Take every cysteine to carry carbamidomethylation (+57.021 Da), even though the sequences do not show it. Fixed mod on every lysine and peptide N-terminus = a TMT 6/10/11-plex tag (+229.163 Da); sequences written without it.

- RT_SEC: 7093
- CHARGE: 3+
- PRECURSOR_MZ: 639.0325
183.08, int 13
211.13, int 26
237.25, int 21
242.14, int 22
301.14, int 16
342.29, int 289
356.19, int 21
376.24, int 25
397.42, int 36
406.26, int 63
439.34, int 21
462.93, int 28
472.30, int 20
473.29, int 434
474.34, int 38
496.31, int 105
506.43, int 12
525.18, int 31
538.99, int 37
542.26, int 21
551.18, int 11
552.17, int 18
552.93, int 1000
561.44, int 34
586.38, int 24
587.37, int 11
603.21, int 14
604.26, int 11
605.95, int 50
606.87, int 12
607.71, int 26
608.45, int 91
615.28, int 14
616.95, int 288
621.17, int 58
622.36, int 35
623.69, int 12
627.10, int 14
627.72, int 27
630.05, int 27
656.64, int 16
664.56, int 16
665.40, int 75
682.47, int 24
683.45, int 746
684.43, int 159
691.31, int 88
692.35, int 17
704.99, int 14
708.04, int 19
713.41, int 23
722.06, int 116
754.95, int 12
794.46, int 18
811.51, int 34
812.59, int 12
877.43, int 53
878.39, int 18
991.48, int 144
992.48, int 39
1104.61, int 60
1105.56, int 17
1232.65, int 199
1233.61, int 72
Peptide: FQGEWNLQPLPK
Match confidence: 99%
Molecular formula: C85[13C]8H141N19[15N]2O22
Monoisotopic mass: 1914.0769 Da
Bonds covered: 8 of 11
Protein: Dopamine beta-hydroxylase (DBH, P09172)
Protein positions: 573-584
Residues whose order the peaks leave open: F1-E4
Identified fragments: 552.93 b7++, 683.45 y4, 473.29 y2, 342.29 y4++, 616.95 b8++, 1232.65 b8, 684.43 y4 isotope, 991.48 b6, 722.06 b10++, 496.31 b6++, 691.31 b4, 1233.61 b8 isotope, 406.26 y5++, 1104.61 b7, 877.43 b5, 992.48 b6 isotope, 474.34 y2 isotope, 811.51 y5, 462.93 y6++, 376.24 y1, 586.38 y3, 237.25 y2++, 878.39 b5 isotope, 1105.56 b7 isotope, 692.35 b4 isotope, 812.59 y5 isotope, 587.37 y3 isotope

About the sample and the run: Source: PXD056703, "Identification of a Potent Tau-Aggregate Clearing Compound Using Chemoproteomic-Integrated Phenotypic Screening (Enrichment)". Derived from Homo sapiens. Conditions of this sample: strain: SH-SY5Y; material: cell lysate; extract: streptavidin enrichment of probe-labelled proteins. Peptides were generated by digestion with trypsin. Instrument: Orbitrap Fusion Lumos; fragmentation: CID. Low-resolution MS/MS; allow 0.5 m/z on fragment masses.